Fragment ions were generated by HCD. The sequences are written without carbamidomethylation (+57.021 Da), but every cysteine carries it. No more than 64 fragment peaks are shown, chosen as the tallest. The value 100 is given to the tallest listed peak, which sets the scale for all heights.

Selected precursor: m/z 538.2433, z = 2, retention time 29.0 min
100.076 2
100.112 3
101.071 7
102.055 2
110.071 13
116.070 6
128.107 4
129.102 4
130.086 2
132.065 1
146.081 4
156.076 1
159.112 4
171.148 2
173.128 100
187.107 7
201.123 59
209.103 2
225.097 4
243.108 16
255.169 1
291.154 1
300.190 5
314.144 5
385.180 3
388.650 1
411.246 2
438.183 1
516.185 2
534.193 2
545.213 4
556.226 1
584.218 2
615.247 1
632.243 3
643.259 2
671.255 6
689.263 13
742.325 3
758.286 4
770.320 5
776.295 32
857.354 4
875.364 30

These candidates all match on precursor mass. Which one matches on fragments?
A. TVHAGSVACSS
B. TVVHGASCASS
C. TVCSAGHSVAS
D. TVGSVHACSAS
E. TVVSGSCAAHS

E. The number of matched b and y ions is 3 for A, 6 for B, 3 for C, 5 for D and 12 for E.

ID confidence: 99%
What each peak is: a_2 at 173.13, b_2 at 201.12, y_8 at 776.30, y_9 at 875.36, y_2 at 243.11, y_7 at 689.26, immonium H at 110.07, VS internal at 187.11, y_7-H2O at 671.26, y_3 at 314.14, b_3 at 300.19, VS-CO internal at 159.11, y_2-H2O at 225.10, y_8-H2O at 758.29, y_9-H2O at 857.35, y_5 at 545.21, y_6 at 632.24, y_4 at 385.18, AH internal at 209.10, y_9 2+ at 438.18, y_8 2+ at 388.65